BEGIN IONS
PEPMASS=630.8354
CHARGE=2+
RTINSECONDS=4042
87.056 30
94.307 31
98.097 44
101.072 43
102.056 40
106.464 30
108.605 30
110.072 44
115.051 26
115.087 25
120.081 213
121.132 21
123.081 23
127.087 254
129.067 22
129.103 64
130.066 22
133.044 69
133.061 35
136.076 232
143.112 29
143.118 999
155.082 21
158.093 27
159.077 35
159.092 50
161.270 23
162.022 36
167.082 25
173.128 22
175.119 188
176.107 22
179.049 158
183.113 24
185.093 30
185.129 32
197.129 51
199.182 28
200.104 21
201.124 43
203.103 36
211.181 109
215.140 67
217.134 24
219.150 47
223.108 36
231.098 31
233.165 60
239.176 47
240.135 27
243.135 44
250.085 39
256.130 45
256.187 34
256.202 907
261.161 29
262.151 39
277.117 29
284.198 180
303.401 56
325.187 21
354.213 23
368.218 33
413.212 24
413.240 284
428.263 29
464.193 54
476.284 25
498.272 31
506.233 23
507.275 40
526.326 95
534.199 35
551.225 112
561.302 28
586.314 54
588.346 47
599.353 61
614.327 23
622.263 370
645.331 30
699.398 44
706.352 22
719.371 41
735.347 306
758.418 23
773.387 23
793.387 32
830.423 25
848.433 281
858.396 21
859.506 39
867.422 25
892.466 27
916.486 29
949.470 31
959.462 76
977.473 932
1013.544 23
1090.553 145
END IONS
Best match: [+57.0215]-LIELLASC[+57.0215]ER, fairly confident
Molecular formula: C53H93N15O18S; Calculated mass: 1259.6544 Da; Precursor mass error: +1.5 ppm; Observed mass: 1259.656 Da
Fragment matches:
m/z 102.056: imm. E
m/z 133.044: imm. C(cam)
m/z 143.118: a1
m/z 158.093: y1-NH3
m/z 159.077: int. AS
m/z 175.119: y1
m/z 185.129: int. LA
m/z 215.140: int. IE-CO
m/z 243.135: int. IE
m/z 256.202: a2
m/z 284.198: b2
m/z 413.240: b3
m/z 464.193: y3
m/z 526.326: b4
m/z 534.199: y4-NH3
m/z 551.225: y4
m/z 622.263: y5
m/z 735.347: y6
m/z 830.423: y7-H2O
m/z 848.433: y7
m/z 959.462: y8-H2O
m/z 977.473: y8
m/z 1090.553: y9

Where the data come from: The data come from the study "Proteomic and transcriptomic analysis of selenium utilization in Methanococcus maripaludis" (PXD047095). The sample derives from Methanococcus maripaludis. Cell pellets lysed in urea/thiourea, reduced with DTT, alkylated with iodoacetamide, trypsin digested, ZipTip C18 desalted; nanoLC on Acclaim PepMap C18 with label-free DDA on a Q Exactive HF via NanoMate. Recorded for this sample: strain: JJ (DSM 2067); genome: CP026606; material: cells; medium: McSe medium. The sample was digested using trypsin. Acquired with HCD fragmentation.